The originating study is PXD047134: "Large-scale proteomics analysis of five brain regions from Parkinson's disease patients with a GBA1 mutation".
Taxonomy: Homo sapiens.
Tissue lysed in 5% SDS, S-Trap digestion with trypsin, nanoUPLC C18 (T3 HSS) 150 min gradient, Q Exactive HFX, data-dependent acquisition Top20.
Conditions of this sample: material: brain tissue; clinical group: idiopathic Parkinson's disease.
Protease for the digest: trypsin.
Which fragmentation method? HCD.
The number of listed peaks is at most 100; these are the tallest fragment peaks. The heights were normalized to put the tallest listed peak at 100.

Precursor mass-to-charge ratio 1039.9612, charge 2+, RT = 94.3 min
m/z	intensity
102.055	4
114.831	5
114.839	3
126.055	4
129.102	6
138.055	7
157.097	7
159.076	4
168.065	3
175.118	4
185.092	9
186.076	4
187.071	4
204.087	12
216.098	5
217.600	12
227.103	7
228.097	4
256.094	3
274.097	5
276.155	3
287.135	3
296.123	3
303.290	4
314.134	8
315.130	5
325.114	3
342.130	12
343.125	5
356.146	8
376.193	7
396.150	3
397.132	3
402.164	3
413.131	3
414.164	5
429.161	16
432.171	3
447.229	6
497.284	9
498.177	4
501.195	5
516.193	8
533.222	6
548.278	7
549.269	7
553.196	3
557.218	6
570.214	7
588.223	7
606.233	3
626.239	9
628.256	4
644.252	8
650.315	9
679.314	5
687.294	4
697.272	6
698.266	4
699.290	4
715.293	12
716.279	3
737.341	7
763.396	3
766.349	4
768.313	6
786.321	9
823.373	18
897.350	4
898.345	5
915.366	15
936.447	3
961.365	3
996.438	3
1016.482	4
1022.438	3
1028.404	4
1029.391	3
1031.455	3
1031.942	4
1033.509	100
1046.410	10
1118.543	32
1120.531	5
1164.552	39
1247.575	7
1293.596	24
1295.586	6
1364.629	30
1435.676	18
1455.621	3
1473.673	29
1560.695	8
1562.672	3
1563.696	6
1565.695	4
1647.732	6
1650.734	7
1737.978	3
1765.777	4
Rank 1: SPEDSQAAEMPIGSMTASNR, confident
Monoisotopic mass: 2077.9045 Da; Precursor error: +1.6 ppm; Intensity explained: 61%; Protein match: Zinc transporter ZIP12 (SLC39A12, Q504Y0); Organism: Homo sapiens; Order not shown by the fragments: S18-N19
Marked peaks: y_1 +R = 175.12, y_3 +SN = 376.19, y_4 +A = 447.23, y_5 +T = 548.28, y_6 +M = 679.31, y_7 +S = 766.35, y_8 +G = 823.37, y_9 +I = 936.45, y_10 +P = 1033.51, y_11 +M = 1164.55, y_12 +E = 1293.60, y_13 +A = 1364.63, y_14 +A = 1435.68, y_16 +SQ = 1650.73, y_17 +D = 1765.78, y_19++ +PE = 996.44, b_2 +SP = 185.09, b_3 +E = 314.13, b_4 +D = 429.16, b_5 +S = 516.19, b_6 +Q = 644.25, b_7 +A = 715.29, b_8 +A = 786.32, b_9 +E = 915.37, b_10 +M = 1046.41, y_10-NH3 = 1016.48, b_3-H2O = 296.12, b_5-H2O = 498.18, b_6-H2O = 626.24, b_7-H2O = 697.27, b_7-NH3 = 698.27, b_8-H2O = 768.31, b_9-H2O = 897.35, b_9-NH3 = 898.35, b_10-H2O = 1028.40, b_10-NH3 = 1029.39, a_2 = 157.10, a_7 = 687.29, precursor-NH3++ = 1031.46, internal AS = 159.08, internal SQ = 216.10, internal PE = 227.10, internal SQA = 287.14, internal PED = 342.13, internal DSQA = 402.16, internal PEDSQ = 557.22, internal PEDSQA = 628.26, Imm-E = 102.06